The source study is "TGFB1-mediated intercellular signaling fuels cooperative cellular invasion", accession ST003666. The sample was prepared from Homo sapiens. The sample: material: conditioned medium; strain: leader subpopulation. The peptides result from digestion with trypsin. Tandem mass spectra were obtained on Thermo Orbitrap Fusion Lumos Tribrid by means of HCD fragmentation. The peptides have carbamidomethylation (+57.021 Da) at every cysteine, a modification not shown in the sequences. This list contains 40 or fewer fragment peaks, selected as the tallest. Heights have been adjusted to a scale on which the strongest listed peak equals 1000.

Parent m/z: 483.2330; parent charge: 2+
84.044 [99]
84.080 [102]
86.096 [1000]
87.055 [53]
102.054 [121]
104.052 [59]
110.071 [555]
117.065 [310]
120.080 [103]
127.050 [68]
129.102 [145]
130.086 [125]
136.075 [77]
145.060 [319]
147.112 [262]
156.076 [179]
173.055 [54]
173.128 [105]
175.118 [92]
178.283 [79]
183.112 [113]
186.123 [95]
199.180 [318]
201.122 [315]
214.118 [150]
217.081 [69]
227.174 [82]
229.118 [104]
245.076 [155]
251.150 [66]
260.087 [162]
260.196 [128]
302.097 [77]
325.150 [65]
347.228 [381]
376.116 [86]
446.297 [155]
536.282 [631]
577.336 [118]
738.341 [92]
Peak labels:
ion	m/z
y1	147.112
y2	260.196
y3	347.228
y4	446.297
y5	577.336
b2	145.060
b3	260.087
y1-H2O	129.102
y1-NH3	130.086
b2-H2O	127.050
a2	117.065
internal-GD	173.055
internal-SL-CO	173.128
internal-SL-H2O	183.112
internal-SL	201.122
internal-DE-CO	217.081
internal-DE	245.076
internal-GDE	302.097
internal-DEM	376.116
imm. E-H2O	84.044
imm. K-NH3	84.080
imm. L/I	86.096
imm. E	102.054
imm. M	104.052
Top candidate: SGDEMVSLK
How sure: almost certain
PTMs: none
Molecular formula: C39H68N10O16S
Theoretical neutral mass: 964.4535 Da
Mass error: -2.2 ppm
Cleavages seen: 7 of 8
From protein: Heat shock protein HSP 90-alpha (HSP90AA1, P07900)
Species: Homo sapiens